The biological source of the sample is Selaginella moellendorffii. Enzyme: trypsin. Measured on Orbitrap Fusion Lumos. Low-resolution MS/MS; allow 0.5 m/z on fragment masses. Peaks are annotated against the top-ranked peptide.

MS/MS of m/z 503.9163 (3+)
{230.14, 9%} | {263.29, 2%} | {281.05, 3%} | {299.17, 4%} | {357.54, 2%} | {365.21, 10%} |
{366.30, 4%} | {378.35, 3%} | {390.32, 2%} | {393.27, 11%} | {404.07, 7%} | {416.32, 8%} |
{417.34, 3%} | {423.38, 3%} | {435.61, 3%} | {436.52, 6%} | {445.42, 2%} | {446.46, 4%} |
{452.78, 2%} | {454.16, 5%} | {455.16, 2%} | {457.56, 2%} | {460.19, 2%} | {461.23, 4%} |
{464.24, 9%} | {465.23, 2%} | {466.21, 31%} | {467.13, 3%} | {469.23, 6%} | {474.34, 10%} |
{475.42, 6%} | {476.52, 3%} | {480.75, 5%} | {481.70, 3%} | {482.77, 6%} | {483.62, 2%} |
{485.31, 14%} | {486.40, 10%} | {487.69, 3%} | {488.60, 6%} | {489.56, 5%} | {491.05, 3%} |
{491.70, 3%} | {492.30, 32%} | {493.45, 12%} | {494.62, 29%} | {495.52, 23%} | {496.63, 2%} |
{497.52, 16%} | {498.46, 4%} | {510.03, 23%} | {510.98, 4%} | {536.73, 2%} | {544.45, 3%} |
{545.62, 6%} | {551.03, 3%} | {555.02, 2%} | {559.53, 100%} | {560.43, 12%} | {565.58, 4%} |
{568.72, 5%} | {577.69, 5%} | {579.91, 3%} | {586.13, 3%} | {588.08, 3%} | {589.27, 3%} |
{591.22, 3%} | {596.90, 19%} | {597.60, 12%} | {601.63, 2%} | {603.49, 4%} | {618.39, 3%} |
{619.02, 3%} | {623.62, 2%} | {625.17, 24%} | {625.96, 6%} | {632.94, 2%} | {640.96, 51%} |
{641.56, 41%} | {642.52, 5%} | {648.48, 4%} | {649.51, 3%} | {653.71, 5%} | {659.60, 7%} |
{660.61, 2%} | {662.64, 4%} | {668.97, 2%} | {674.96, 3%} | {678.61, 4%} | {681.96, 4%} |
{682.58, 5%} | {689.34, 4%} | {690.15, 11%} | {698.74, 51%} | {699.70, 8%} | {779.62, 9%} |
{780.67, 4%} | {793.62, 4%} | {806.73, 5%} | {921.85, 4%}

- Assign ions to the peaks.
  416.32 y3, 544.45 y4, 510.03 y8 2+, 559.53 y9 2+, 640.96 y10 2+, 698.74 y11 2+, 466.21 y11 3+, 485.31 y12 3+, 230.14 b3, 393.27 b4, 492.30 b5, 474.34 b5-H2O, 365.21 a4, 464.24 a5, 493.45 b5 isotope

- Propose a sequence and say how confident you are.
  GGDYVPDFDKLQR
Posterior probability: 99%

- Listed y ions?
  y3, y4, y8, y9, y10, y11 and y12.

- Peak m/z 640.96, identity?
  Ion y10 2+ is the peak at m/z 640.96: the last 10 residues (YVPDFDKLQR), charge 2+.

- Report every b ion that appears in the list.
  b3, b4 and b5.